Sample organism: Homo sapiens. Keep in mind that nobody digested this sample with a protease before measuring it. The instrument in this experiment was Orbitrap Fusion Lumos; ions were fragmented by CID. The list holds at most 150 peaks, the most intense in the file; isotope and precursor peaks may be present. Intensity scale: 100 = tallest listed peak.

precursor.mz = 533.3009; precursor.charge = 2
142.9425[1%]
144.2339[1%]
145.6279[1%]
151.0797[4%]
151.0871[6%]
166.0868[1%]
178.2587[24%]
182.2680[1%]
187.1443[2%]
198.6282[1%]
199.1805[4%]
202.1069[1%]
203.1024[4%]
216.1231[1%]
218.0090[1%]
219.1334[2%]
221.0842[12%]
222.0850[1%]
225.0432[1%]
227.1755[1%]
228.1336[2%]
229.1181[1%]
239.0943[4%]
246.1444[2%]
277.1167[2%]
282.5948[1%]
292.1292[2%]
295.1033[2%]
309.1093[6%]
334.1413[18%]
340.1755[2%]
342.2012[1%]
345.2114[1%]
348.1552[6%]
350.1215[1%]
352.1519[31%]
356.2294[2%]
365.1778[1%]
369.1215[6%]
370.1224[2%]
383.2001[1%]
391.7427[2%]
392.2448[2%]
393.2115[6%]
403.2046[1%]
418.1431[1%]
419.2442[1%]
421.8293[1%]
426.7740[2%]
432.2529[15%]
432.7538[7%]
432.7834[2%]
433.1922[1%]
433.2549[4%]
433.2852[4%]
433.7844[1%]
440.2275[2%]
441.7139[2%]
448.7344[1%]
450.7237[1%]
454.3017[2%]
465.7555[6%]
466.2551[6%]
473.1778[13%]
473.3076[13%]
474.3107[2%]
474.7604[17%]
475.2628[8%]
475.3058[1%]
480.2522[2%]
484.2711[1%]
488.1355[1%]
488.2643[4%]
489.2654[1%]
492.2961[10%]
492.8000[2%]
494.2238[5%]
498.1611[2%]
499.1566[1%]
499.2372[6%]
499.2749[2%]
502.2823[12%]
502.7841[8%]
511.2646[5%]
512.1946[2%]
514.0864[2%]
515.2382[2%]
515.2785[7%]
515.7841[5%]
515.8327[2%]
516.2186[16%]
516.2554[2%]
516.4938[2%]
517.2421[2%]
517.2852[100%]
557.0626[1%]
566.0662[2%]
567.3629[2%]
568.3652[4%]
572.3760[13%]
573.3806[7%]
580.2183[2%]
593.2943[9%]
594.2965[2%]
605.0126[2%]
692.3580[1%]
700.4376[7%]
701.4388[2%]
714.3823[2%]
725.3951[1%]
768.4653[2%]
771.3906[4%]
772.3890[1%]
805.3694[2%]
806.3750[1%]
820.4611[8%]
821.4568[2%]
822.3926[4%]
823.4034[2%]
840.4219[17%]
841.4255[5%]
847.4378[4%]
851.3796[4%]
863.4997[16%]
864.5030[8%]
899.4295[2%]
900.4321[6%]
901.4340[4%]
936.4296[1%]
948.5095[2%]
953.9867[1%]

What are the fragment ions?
{"203.1024": "b2", "228.1336": "y2-H2O", "229.1181": "y2-NH3", "246.1444": "y2", "345.2114": "y3", "348.1552": "b3-H2O", "356.2294": "QVK internal", "432.2529": "y7 2+", "432.7538": "y7 2+ 13C", "433.2549": "y7 2+ 13C2", "465.7555": "b8-H2O 2+", "466.2551": "b8-H2O 2+ 13C", "473.3076": "y4", "474.3107": "y4 13C", "474.7604": "b8 2+", "475.2628": "b8 2+ 13C", "494.2238": "b4", "572.3760": "y5", "573.3806": "y5 13C", "593.2943": "b5", "594.2965": "b5 13C", "700.4376": "y6", "701.4388": "y6 13C", "820.4611": "b7", "863.4997": "y7", "864.5030": "y7 13C", "948.5095": "b8"}

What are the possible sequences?
TTYQVKVQV (99%)

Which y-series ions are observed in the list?
y2, y3, y4, y5, y6 and y7.

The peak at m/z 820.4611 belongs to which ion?
The ion observed at m/z 820.4611 is b7. It represents the first 7 residues (TTYQVKV), charge 1+.